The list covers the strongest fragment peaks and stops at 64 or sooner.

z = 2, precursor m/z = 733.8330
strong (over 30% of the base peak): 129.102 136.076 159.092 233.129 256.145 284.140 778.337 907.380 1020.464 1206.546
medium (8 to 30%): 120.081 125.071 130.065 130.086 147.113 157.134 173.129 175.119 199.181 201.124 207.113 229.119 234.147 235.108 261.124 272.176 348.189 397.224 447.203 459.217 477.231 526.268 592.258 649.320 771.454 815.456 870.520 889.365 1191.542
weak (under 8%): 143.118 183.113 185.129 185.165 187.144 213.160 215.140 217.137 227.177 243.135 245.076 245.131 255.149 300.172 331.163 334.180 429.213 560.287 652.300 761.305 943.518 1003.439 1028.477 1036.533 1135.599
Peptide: YPWLEWDENSK
Certainty: very strong
Theoretical neutral mass: 1465.6514 Da | Share of listed intensity explained: 71% | Bonds covered: 10 of 10 | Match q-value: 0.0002 | Stretches of unproven order: none
Fragment ions: y1-H2O = 129.102, y1-NH3 = 130.086, Y immonium = 136.076, y1 = 147.113, W immonium = 159.092, int. LE-CO = 215.140, a2 = 233.129, y2 = 234.147, int. LE = 243.135, int. DE = 245.076, int. PW-CO = 256.145, b2 = 261.124, int. WL-CO = 272.176, int. PW = 284.140, int. WL = 300.172, y3-NH3 = 331.163, y3 = 348.189, int. PWL = 397.224, int. WLE = 429.213, b3 = 447.203, y4-H2O = 459.217, y4 = 477.231, int. PWLE = 526.268, b4 = 560.287, y5 = 592.258, y10++ = 652.300, y6-NH3 = 761.305, y6 = 778.337, y7-H2O = 889.365, y7 = 907.380, y8-NH3 = 1003.439, y8 = 1020.464, y9 = 1206.546

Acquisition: Protein digestion was performed with trypsin. Instrument used: Q Exactive HF. Fragmentation used: HCD.